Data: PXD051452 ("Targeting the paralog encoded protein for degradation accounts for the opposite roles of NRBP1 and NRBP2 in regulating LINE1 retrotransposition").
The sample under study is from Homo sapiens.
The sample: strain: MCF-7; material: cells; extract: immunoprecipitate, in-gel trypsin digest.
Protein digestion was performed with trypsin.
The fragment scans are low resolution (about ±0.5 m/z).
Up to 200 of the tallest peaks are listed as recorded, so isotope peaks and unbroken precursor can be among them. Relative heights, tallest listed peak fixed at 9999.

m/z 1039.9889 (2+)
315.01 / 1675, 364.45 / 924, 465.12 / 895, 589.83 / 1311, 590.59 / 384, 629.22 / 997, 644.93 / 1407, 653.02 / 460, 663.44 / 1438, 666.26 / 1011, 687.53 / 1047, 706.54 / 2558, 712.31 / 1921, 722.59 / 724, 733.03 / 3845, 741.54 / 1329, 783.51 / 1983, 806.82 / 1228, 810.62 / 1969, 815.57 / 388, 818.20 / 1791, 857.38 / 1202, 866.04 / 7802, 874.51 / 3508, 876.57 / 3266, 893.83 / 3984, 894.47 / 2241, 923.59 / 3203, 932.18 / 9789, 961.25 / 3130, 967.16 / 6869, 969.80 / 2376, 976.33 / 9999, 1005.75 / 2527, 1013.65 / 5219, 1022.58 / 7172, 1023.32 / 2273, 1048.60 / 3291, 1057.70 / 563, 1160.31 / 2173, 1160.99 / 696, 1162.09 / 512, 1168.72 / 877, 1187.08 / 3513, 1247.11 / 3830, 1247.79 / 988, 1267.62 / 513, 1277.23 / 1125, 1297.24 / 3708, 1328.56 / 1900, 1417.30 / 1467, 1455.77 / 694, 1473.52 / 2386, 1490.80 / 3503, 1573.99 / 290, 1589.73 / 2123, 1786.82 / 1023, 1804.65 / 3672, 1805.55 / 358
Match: TDDHHGTEEPKQDTNVKK 99%
PTMs: none
Chemical formula: C85H135N27O34
Error: -1.6 ppm
Matched intensity: 30%
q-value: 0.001
Protein's organism: Homo sapiens
Measured neutral mass: 2077.963 Da
Order not fixed by the main ion series: T1-D2, H4-G6, T7-E8, P10-K11, Q12-D13, T14-K17
Annotation: y16^2 = 932.18 | b9 = 1022.58 | b17^2 = 967.16 | y10 = 1187.08 | y15^2 = 874.51 | b13 = 1490.80 | b6 = 663.44 | y5 = 589.83 | y6-17 = 687.53 | b16-18 = 1786.82 | b11 = 1247.79 | y10-18 = 1168.72 | y13-18 = 1455.77 | y9 = 1057.70 | y7-17 = 815.57 | b14-18 = 1573.99